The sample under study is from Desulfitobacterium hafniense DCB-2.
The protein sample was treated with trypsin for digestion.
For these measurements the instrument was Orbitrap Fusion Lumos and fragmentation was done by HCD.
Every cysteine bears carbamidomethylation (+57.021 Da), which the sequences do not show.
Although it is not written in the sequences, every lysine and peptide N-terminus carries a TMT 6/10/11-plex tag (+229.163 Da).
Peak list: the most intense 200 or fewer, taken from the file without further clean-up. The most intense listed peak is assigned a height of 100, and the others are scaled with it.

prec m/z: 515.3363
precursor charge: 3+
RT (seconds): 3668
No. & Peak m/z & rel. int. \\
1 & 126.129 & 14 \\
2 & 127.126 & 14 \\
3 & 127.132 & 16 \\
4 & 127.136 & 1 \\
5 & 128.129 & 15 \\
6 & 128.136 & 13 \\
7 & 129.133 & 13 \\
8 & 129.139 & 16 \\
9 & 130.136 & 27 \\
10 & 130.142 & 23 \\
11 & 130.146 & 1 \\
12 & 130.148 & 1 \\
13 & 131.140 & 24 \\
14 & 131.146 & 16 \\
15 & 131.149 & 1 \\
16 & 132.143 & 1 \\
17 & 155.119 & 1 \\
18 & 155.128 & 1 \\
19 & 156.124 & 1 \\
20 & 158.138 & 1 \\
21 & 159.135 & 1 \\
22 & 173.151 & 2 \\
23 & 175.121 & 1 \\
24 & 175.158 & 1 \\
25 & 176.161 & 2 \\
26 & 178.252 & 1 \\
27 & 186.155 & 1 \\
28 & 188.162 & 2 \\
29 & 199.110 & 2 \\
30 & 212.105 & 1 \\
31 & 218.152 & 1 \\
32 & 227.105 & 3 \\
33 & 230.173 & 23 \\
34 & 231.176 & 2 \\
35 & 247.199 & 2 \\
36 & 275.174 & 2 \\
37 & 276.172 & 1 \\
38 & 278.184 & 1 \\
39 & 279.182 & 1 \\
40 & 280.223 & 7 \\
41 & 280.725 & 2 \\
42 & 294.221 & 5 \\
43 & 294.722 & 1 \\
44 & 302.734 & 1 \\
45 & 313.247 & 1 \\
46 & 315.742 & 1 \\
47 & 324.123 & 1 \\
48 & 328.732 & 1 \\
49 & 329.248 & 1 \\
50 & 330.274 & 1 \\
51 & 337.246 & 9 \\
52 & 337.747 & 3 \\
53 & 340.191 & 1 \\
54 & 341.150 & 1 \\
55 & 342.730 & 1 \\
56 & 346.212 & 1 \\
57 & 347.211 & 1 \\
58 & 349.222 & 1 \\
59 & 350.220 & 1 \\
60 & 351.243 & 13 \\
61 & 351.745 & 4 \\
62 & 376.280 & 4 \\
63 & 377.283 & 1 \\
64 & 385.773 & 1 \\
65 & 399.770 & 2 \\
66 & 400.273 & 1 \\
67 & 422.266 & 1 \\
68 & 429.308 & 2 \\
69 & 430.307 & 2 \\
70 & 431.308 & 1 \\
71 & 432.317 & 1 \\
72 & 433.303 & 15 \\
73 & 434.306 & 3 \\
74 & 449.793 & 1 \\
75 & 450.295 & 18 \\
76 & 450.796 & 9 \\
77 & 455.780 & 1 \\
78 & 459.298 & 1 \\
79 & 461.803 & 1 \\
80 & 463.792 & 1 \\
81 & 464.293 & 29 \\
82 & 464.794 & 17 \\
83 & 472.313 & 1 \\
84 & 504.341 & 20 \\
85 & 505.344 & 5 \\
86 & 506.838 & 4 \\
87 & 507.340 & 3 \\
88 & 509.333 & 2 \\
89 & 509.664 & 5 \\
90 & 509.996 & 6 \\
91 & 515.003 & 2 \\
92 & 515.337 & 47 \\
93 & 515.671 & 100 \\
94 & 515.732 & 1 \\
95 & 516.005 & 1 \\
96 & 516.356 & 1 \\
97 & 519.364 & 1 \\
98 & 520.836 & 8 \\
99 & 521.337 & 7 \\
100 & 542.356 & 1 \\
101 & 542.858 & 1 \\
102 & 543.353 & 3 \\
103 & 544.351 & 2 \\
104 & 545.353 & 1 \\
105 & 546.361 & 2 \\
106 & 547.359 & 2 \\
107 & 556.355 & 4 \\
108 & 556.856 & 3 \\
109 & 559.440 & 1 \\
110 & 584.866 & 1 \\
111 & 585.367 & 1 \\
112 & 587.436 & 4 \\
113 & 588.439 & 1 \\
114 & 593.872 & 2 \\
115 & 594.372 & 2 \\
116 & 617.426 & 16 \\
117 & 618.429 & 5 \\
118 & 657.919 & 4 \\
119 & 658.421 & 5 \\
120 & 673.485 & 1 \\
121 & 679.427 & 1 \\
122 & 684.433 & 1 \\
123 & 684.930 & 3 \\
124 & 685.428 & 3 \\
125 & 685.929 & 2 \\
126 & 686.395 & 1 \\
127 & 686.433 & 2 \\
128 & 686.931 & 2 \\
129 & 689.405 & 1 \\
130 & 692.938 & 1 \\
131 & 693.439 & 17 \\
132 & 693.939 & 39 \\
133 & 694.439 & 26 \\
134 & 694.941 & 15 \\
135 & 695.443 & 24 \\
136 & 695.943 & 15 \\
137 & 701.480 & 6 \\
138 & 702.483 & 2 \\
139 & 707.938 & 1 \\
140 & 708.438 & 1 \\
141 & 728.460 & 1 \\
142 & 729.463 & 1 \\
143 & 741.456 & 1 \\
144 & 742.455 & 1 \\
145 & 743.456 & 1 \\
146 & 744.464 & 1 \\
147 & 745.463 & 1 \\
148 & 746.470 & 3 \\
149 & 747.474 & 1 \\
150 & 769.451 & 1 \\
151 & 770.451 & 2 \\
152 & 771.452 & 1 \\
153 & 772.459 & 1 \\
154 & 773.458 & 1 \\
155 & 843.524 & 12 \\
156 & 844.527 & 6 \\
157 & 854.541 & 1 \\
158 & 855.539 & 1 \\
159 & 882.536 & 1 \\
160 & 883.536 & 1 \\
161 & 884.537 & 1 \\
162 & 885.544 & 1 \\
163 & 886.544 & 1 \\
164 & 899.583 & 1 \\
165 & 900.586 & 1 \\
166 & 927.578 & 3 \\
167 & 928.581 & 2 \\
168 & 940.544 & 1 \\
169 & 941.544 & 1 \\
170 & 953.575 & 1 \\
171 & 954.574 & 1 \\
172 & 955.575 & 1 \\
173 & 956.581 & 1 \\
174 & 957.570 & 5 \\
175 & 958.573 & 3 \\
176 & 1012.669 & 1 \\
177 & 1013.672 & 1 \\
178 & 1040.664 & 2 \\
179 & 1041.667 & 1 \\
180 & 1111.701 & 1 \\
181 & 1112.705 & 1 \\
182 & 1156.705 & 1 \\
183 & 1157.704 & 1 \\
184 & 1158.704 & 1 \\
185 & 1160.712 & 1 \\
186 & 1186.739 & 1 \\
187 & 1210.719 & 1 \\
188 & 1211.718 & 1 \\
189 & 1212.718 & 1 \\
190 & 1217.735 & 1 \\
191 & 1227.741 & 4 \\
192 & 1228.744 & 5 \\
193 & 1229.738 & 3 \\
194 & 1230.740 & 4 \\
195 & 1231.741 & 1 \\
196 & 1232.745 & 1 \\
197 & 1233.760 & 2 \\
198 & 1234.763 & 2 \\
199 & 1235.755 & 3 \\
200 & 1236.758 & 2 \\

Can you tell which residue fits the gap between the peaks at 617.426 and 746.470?
For a gap of 129.044, the match is glutamate (E), with residue mass 129.043.

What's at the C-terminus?
Lysine, i.e. K.

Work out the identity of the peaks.
126.129 reporter ion | 127.126 reporter ion | 127.132 reporter ion | 127.136 reporter ion | 128.129 reporter ion | 128.136 reporter ion | 129.133 reporter ion | 129.139 reporter ion | 130.136 reporter ion | 130.142 reporter ion | 130.146 reporter ion | 130.148 reporter ion | 131.140 reporter ion | 131.146 reporter ion | 131.149 reporter ion | 132.143 reporter ion M+1 | 199.110 internal PE-CO | 212.105 internal NP | 227.105 internal PE | 230.173 whole tag | 231.176 whole tag M+1 | 294.221 b1²⁺ | 294.722 b1²⁺ M+1 | 340.191 internal PEL | 341.150 internal NPE | 342.730 b2-NH3²⁺ | 351.243 b2²⁺ | 351.745 b2²⁺ M+1 | 376.280 y1 | 377.283 y1 M+1 | 399.770 b3²⁺ | 400.273 b3²⁺ M+1 | 422.266 y6²⁺ | 433.303 y2 | 434.306 y2 M+1 | 455.780 b4-NH3²⁺ | 464.293 b4²⁺ | 464.794 b4²⁺ M+1 | 504.341 y3 | 505.344 y3 M+1 | 509.333 p-H2O³⁺ | 509.664 p-NH3³⁺ | 509.996 p-NH3³⁺ M+1 | 515.337 p³⁺ | 520.836 b5²⁺ | 521.337 b5²⁺ M+1 | 556.355 b6²⁺ | 556.856 b6²⁺ M+1 | 559.440 a1 | 584.866 b7²⁺ | 585.367 b7²⁺ M+1 | 587.436 b1 | 588.439 b1 M+1 | 617.426 y4 | 618.429 y4 M+1 | 673.485 a2 | 701.480 b2 | 702.483 b2 M+1 | 728.460 y5-H2O | 729.463 y5-H2O M+1 | 746.470 y5 | 747.474 y5 M+1 | 843.524 y6 | 844.527 y6 M+1 | 899.583 a4 | 900.586 a4 M+1 | 927.578 b4 | 928.581 b4 M+1 | 940.544 y7-NH3 | 941.544 y7-NH3 M+1 | 957.570 y7 | 958.573 y7 M+1 | 1012.669 a5 | 1013.672 a5 M+1 | 1040.664 b5 | 1041.667 b5 M+1 | 1111.701 b6 | 1112.705 b6 M+1

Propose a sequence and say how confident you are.
KNPELAGK 99%

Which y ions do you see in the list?
y1, y2, y3, y4, y5, y6 and y7.